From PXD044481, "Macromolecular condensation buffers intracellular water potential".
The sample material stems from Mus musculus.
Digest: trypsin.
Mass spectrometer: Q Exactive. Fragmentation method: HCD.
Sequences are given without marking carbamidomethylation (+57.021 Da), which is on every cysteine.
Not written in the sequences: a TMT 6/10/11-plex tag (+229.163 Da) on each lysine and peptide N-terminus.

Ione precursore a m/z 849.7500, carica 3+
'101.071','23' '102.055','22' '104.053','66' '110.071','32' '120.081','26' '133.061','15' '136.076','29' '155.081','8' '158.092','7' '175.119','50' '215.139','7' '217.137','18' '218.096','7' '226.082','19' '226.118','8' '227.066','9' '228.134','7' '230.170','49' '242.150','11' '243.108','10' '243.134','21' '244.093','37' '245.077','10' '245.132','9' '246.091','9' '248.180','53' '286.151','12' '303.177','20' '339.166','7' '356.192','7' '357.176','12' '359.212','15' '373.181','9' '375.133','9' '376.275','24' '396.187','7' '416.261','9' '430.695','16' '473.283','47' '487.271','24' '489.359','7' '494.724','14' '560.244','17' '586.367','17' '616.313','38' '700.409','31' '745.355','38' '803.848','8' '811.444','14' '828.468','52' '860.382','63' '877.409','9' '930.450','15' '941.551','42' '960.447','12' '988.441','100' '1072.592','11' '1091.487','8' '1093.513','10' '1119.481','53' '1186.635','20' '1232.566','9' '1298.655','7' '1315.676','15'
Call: EQEEDQMLENMIQNLGLQR
Match probability: 99%
Calculated monoisotopic mass: 2546.2308 Da
Error: -1.0 ppm
Matched intensity: 77%
Backbone bonds with an ion: 18 of 18
Protein: MICAL-like protein 2 (Micall2, Q3TN34)
Position in protein: 971-989
Fragment assignments:
101.071  imm. Q
102.055  imm. E
104.053  imm. M
158.092  y1-NH3
175.119  y1
215.139  LE-CO internal
217.137  ML-CO internal
218.096  NM-CO internal
227.066  ED-H2O internal
228.134  NL internal
230.170  tag ion
242.150  IQ internal
243.108  QN internal
243.134  LE internal
244.093  DQ internal
245.077  ED internal
245.132  ML internal
246.091  NM internal
286.151  y2-NH3
303.177  y2
339.166  LEN-H2O internal
356.192  IQN internal
357.176  LEN internal
359.212  b1
375.133  DQM internal
416.261  y3
473.283  y4
487.271  b2
586.367  y5
616.313  b3
700.409  y6
745.355  b4
811.444  y7-NH3
828.468  y7
860.382  b5
941.551  y8
960.447  a6
988.441  b6
1072.592  y9
1091.487  a7
1119.481  b7
1186.635  y10
1232.566  b8
1298.655  y11-NH3
1315.676  y11